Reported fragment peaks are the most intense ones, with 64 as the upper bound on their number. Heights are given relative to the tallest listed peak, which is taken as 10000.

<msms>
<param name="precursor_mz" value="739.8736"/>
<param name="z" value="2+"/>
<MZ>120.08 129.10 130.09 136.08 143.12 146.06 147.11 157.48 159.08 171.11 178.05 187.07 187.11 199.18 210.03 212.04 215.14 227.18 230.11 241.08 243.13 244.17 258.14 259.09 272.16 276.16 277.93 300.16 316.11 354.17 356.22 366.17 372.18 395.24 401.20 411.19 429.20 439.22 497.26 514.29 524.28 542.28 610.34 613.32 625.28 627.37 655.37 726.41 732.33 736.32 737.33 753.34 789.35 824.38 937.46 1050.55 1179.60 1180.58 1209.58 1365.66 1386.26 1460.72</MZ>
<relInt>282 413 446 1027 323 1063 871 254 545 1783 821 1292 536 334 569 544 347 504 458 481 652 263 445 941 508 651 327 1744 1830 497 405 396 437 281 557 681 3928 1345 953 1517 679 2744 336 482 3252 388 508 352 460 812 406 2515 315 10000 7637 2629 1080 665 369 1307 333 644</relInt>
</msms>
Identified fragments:
- y1 +K, 147.11
- y2 +E, 276.16
- y3 +Y, 439.22
- y5 +GE, 625.28
- y6 +Q, 753.34
- y7 +A, 824.38
- y8 +L, 937.46
- y9 +L, 1050.55
- y10 +E, 1179.60
- y12 +GE, 1365.66
- b2 +LG, 171.11
- b3 +E, 300.16
- b4 +E, 429.20
- b5 +L, 542.28
- b6 +L, 655.37
- b7 +A, 726.41
- y1-H2O, 129.10
- y1-NH3, 130.09
- y2-H2O, 258.14
- y6-NH3, 736.32
- b4-H2O, 411.19
- b5-H2O, 524.28
- a2, 143.12
- a3, 272.16
- a4, 401.20
- a5, 514.29
- a6, 627.37
- int(GE-CO), 159.08
- int(GE), 187.07
- int(LL-CO), 199.18
- int(EL-CO), 215.14
- int(LL), 227.18
- int(EE-H2O), 241.08
- int(EL), 243.13
- int(EE), 259.09
- int(GEE), 316.11
- int(EEL-H2O), 354.17
- int(ELL), 356.22
- int(EEL), 372.18
- imm(Y), 136.08
Candidate: LGEELLAQGEYEK
Confidence: confident, 99%
Next best: n/a
PTMs: none | Chemical formula: C65H103N15O24 | Calculated monoisotopic mass: 1477.7300 Da | Mass error: +1.8 ppm | Explained intensity: 84% | Cleavages seen: 11 of 12 | Protein's organism: Homo sapiens | Observed mass: 1477.733 Da | Order taken from the database: G9-E10

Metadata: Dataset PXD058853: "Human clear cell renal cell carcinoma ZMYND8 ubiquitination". Sample: Homo sapiens. Experimental condition: strain: HEK293T; material: cell lysate immunoprecipitate; genotype: overexpression of tagged ZMYND8, ubiquitin and SPOP. The digesting enzyme was trypsin. Measurements were performed with LTQ Orbitrap Elite as the instrument. The peak lists were processed by MaxQuant, which moves fragments of known charge to their 1+ m/z.